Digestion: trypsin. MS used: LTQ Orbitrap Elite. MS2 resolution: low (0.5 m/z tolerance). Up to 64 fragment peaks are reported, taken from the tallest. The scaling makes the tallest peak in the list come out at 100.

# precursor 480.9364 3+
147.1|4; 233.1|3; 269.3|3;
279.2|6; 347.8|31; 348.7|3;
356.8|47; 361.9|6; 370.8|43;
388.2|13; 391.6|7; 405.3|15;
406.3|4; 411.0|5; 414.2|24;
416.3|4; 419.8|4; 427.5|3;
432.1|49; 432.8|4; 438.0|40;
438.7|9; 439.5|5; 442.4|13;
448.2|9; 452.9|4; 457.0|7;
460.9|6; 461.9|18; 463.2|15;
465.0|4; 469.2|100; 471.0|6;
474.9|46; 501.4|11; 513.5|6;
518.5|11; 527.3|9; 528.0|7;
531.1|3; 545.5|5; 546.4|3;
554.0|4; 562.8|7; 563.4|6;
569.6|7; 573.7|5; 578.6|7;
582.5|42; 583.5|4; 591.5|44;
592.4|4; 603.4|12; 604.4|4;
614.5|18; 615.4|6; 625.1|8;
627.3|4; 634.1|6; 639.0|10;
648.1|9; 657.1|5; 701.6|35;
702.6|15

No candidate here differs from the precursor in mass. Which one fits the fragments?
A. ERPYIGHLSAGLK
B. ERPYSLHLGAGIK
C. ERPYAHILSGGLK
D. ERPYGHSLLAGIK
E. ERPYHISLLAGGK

ERPYGHSLLAGIK (D). Matched b and y ion counts: 12 for A, 11 for B, 8 for C, 17 for D and 6 for E.

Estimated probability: 99%
Peaks accounted for:
370.8 b6++
405.3 b7-H2O++
414.2 b7++
438.0 y12+++
461.9 b8-H2O++
471.0 b8++
474.9 prec-H2O+++
501.4 y5
518.5 b9-H2O++ or a4
527.3 b9++
578.6 y11++
582.5 b11-H2O++
591.5 b11++
603.4 b5
604.4 b5 iso1
614.5 y6
615.4 y6 iso1
639.0 b12-H2O++
648.1 b12++
701.6 y7
702.6 y7 iso1